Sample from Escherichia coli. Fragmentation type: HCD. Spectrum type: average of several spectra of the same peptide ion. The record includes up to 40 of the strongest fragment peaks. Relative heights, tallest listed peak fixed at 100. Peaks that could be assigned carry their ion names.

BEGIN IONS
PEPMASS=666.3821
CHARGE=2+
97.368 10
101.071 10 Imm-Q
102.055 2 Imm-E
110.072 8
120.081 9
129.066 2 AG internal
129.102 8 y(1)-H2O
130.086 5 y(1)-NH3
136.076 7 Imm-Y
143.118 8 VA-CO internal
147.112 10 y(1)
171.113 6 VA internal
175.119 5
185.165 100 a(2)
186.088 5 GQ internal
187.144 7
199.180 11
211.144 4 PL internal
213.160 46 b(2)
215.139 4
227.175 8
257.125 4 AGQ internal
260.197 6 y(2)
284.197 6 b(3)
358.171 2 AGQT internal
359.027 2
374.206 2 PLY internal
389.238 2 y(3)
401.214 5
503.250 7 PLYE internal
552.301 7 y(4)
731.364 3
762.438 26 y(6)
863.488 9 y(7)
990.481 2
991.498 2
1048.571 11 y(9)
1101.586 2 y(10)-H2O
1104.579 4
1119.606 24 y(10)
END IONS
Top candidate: IVAGQTPLYEIK
Certainty: 99%
Modifications: none
Monoisotopic mass: 1330.7497 Da
Share of listed intensity explained: 80%
Backbone bonds with an ion: 8 of 11
Protein match: PTS system N-acetylglucosamine-specific EIICBA component (nagE, P09323)
Position in protein: 636-647
Species: Escherichia coli
Order not shown by the fragments: I1-V2, G4-Q5, P7-L8